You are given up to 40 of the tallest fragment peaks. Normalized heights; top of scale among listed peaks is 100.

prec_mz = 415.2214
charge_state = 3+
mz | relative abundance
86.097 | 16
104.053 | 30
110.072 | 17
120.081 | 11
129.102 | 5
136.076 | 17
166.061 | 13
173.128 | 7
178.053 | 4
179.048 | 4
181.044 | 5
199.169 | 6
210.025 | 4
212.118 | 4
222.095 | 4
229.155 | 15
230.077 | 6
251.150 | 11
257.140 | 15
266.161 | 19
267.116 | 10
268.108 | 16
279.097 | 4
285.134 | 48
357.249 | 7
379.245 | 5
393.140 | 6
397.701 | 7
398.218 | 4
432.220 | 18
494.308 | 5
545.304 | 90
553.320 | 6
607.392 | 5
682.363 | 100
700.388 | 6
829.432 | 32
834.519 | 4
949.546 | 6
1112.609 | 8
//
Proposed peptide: MYDNILHKPL (confidence 0.99)
Modified residues: none | Formula: C57H90N14O15S | Calculated monoisotopic mass: 1242.6431 Da | Mass error: -0.6 ppm | Cleavages seen: 7 of 9 | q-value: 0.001 | Protein's organism: Homo sapiens | Residues the ladder does not order: N4-I5, P9-L10
Matched peaks:
y2: 229.155
y3: 357.249
y4: 494.308
y5: 607.392
y7: 834.519
y8: 949.546
y9: 1112.609
a2: 267.116
int(LHK): 379.245
int(YDN): 393.140
immonium L/I: 86.097
immonium M: 104.053
immonium H: 110.072
immonium Y: 136.076

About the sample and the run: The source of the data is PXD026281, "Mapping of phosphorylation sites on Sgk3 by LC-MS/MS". Sample from Homo sapiens. Recorded for this sample: strain: Sf9 insect cells (expression host); material: purified recombinant Sgk3 protein; extract: GluC digest. Peptides were produced with Glu-C as the protease. Note that the instrument was Q Exactive. Charge deconvolution was applied to those fragments whose charge was readable.